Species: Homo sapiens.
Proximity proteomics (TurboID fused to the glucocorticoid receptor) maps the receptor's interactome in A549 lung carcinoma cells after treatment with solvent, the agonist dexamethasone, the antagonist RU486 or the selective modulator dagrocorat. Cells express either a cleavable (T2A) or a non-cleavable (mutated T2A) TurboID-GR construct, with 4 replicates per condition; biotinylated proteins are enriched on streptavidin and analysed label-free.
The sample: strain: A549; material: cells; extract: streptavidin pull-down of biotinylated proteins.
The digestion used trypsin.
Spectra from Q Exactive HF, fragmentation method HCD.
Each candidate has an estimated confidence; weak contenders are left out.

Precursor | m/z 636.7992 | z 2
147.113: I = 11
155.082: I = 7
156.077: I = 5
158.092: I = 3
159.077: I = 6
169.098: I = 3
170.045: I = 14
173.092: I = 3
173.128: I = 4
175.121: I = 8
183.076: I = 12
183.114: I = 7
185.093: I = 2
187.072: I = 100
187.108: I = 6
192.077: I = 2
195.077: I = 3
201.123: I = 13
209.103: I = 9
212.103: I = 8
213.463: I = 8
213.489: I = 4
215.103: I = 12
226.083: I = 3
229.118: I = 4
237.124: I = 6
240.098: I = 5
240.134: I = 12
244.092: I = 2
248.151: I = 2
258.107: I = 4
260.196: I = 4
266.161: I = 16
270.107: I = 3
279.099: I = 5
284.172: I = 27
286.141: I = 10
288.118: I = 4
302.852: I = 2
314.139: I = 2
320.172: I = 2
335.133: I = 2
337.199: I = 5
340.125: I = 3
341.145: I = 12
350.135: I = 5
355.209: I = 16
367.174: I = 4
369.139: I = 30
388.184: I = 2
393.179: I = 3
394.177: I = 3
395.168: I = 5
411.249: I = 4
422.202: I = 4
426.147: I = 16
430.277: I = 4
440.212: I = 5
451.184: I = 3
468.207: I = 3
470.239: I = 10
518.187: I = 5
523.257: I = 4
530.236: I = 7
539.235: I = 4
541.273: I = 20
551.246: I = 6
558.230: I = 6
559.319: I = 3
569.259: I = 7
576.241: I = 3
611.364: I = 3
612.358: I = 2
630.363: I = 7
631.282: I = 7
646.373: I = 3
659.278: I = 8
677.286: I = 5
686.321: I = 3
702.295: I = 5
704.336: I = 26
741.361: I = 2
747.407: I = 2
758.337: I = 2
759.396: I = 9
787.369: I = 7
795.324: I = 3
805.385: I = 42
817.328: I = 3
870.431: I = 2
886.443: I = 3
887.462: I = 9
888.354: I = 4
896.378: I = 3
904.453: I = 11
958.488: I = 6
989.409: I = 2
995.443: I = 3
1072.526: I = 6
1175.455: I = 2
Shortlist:
#1 (pyro)-QAGEVTYADAHK [99%]
Molecular formula: C55H81N15O20 | Calculated mass: 1271.5782 Da | Error: +4.4 ppm | Bonds covered: 10 of 11 | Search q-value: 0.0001
Interpreted peaks:
  147.113 y1
  155.082 a2
  183.076 b2
  212.103 a3
  240.098 b3
  258.107 AGE internal
  266.161 y2-H2O
  284.172 y2
  286.141 GEV internal
  337.199 y3-H2O
  341.145 a4
  350.135 YAD internal
  355.209 y3
  369.139 b4
  395.168 ADAH internal
  440.212 a5
  451.184 b5-NH3
  468.207 b5
  470.239 y4
  541.273 y5
  551.246 b6-H2O
  569.259 b6
  686.321 y6-H2O
  704.336 y6
  787.369 y7-H2O
  805.385 y7
  886.443 y8-H2O
  904.453 y8